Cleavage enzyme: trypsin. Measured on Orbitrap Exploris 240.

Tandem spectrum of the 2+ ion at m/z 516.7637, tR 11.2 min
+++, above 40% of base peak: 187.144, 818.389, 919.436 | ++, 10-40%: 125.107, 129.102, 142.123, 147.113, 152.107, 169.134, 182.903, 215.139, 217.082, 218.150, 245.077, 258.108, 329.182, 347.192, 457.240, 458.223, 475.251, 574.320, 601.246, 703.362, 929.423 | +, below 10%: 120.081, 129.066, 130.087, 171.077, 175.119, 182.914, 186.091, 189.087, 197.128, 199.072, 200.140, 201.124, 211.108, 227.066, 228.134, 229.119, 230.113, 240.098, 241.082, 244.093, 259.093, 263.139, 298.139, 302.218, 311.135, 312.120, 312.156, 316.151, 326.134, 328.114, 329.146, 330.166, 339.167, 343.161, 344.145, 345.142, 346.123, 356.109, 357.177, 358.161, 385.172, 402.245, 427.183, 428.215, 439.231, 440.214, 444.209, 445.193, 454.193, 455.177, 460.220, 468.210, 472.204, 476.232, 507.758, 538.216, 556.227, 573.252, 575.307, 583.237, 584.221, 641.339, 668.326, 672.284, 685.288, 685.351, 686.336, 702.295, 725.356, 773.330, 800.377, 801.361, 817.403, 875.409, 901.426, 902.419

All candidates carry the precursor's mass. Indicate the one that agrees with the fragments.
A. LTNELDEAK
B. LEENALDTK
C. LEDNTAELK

Choice A, LTNELDEAK.

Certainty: 0.99
Assigned peaks:
y1-H2O	129.102
y1-NH3	130.087
y1	147.113
a2	187.144
b2-H2O	197.128
y2-H2O	200.140
y2-NH3	201.124
b2	215.139
int. DE-CO	217.082
y2	218.150
int. DE-H2O	227.066
int. LD	229.119
int. NE	244.093
int. DE	245.077
b3-NH3	312.156
b3	329.182
y3-NH3	330.166
int. NEL-H2O	339.167
int. TNE	345.142
y3	347.192
int. NEL	357.177
int. ELD	358.161
b4-H2O	440.214
y4-H2O	444.209
y4-NH3	445.193
b4	458.223
y8²⁺	460.220
int. NELD	472.204
precursor-H2O²⁺	507.758
y5	575.307
b6-H2O	668.326
b6	686.336
y7-H2O	800.377
y7-NH3	801.361
y7	818.389
y8-H2O	901.426
y8	919.436